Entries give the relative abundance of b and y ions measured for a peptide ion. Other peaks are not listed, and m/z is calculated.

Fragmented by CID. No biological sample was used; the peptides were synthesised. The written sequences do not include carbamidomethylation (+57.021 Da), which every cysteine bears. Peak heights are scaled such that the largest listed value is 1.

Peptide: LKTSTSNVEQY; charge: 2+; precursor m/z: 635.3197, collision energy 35
182.081:0.06 y1 / 242.186:0.19 b2 / 310.140:0.31 y2 / 343.234:0.06 b3 / 366.698:0.02 b7++ / 430.266:0.11 b4 / 439.182:0.16 y3 / 480.753:0.14 b9++ / 531.314:0.32 b5 / 538.251:0.11 y4
544.783:0.96 b10++ / 578.778:0.02 y10++ / 618.346:0.26 b6 / 652.294:0.07 y5 / 732.389:0.20 b7 / 739.326:0.15 y6 / 831.457:0.86 b8 / 840.373:0.09 y7 / 927.405:0.06 y8 / 960.500:1.00 b9
1028.453:0.37 y9 / 1088.558:0.29 b10 / 1156.548:0.02 y10

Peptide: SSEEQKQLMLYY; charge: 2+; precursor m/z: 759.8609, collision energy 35
345.145:0.44 y2 / 433.157:0.03 b4 / 458.229:0.10 y3 / 465.730:0.01 b8++ / 531.250:0.09 b9++ / 543.786:0.01 y8++ / 561.215:0.11 b5 / 587.792:0.52 b10++ / 589.269:0.13 y4 / 669.324:1.00 b11++
672.829:0.02 y10++ / 689.310:0.05 b6 / 702.353:0.03 y5 / 817.369:0.06 b7 / 830.412:0.02 y6 / 930.453:0.20 b8 / 958.507:0.05 y7 / 1061.493:0.35 b9 / 1086.565:0.02 y8 / 1174.577:0.75 b10
1215.608:0.01 y9 / 1337.641:0.02 b11

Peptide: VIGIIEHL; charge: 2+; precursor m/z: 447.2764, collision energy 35
132.102:0.01 y1 / 213.160:0.28 b2 / 269.161:0.01 y2 / 270.181:0.04 b3 / 381.729:0.11 b7++ / 383.265:0.15 b4 / 397.742:0.04 y7++ / 398.203:0.05 y3 / 496.349:0.03 b5 / 511.287:0.24 y4
624.372:0.03 y5 / 625.392:0.01 b6 / 681.393:1.00 y6 / 762.451:0.04 b7 / 794.477:0.03 y7

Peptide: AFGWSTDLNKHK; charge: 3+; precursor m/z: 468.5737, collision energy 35
219.113:0.08 b2 / 462.214:0.05 b4 / 564.793:0.03 y9++ / 593.304:1.00 y10++ / 666.838:0.05 y11++

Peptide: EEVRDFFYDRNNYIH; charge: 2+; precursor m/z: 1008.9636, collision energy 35
514.262:0.04 b4 / 629.289:0.21 b5 / 660.310:0.02 y5 / 679.312:0.13 b10++ / 736.334:0.02 b11++ / 776.357:0.03 b6 / 793.355:0.07 b12++ / 816.411:0.66 y6 / 830.387:0.02 y12++ / 874.887:0.13 b13++
879.921:1.00 y13++ / 923.426:0.05 b7 / 931.438:0.78 y7 / 944.442:0.19 y14++ / 1086.489:0.02 b8 / 1094.501:0.02 y8 / 1201.516:0.58 b9 / 1241.570:0.02 y9 / 1357.617:0.02 b10 / 1388.638:0.30 y10
1503.665:0.04 y11

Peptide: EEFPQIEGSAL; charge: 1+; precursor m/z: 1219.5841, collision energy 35
406.161:0.09 b3 / 503.214:0.01 b4 / 589.319:0.04 y6 / 631.272:0.11 b5 / 717.378:0.10 y7 / 744.356:0.30 b6 / 814.430:1.00 y8 / 873.399:0.33 b7 / 930.420:0.07 b8 / 961.499:0.39 y9
1017.452:0.28 b9 / 1088.490:0.43 b10 / 1090.542:0.12 y10

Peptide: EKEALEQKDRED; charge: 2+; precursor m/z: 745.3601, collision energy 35
258.145:0.02 b2 / 387.187:0.05 b3 / 419.188:0.49 y3 / 458.225:0.05 b4 / 516.751:0.04 y8++ / 534.215:0.15 y4 / 552.270:0.06 y9++ / 571.309:0.04 b5 / 614.320:0.30 b10++ / 616.791:0.54 y10++
662.310:0.30 y5 / 678.841:1.00 b11++ / 680.839:0.59 y11++ / 700.351:0.30 b6 / 790.369:0.24 y6 / 828.410:0.09 b7 / 919.412:0.32 y7 / 956.505:0.10 b8 / 1032.496:0.36 y8 / 1071.532:0.34 b9
1103.533:0.55 y9 / 1227.633:0.03 b10 / 1232.575:0.24 y10

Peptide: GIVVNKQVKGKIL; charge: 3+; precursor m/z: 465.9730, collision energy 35
171.113:0.11 b2 / 187.144:0.01 y3++ / 215.655:0.02 y4++ / 245.186:0.04 y2 / 270.181:0.09 b3 / 329.237:0.02 y6++ / 369.250:0.02 b4 / 370.227:0.02 b7++ / 373.281:0.07 y3 / 393.266:0.02 y7++
419.761:0.02 b8++ / 430.302:0.09 y4 / 457.313:0.16 y8++ / 483.293:0.02 b5 / 512.319:0.02 b10++ / 514.335:0.26 y9++ / 558.397:0.18 y5 / 563.869:0.96 y10++ / 576.367:0.69 b11++ / 611.388:0.04 b6
613.403:1.00 y11++ / 632.909:0.27 b12++ / 657.466:0.04 y6 / 669.945:0.02 y12++ / 739.446:0.02 b7 / 785.524:0.05 y7 / 838.515:0.02 b8

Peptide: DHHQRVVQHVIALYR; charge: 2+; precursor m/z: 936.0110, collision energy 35
618.821:0.01 b10++ / 710.881:0.02 b12++ / 809.968:0.02 y13++ / 848.955:0.01 b14++ / 871.515:0.01 y7 / 878.497:1.00 y14++

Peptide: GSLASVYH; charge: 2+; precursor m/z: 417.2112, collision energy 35
145.061:0.05 b2 / 156.077:0.06 y1 / 258.145:0.17 b3 / 319.140:0.11 y2 / 329.182:0.53 b4 / 345.184:0.56 y6++ / 388.701:0.09 y7++ / 505.241:1.00 y4 / 515.282:0.07 b6 / 576.278:0.93 y5
678.346:0.01 b7 / 689.362:0.24 y6

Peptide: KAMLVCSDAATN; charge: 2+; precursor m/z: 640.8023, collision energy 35
234.108:0.24 y2 / 305.146:0.05 y3 / 331.180:0.05 b3 / 376.183:0.03 y4 / 444.264:0.27 b4 / 491.210:0.03 y5 / 524.252:0.14 b10++ / 543.332:1.00 b5 / 574.776:0.92 b11++ / 578.242:0.16 y6
703.363:0.27 b6 / 738.272:0.76 y7 / 790.395:0.08 b7 / 837.341:0.24 y8 / 905.422:0.16 b8 / 950.425:0.08 y9 / 976.459:0.30 b9 / 1047.496:0.89 b10 / 1148.544:0.62 b11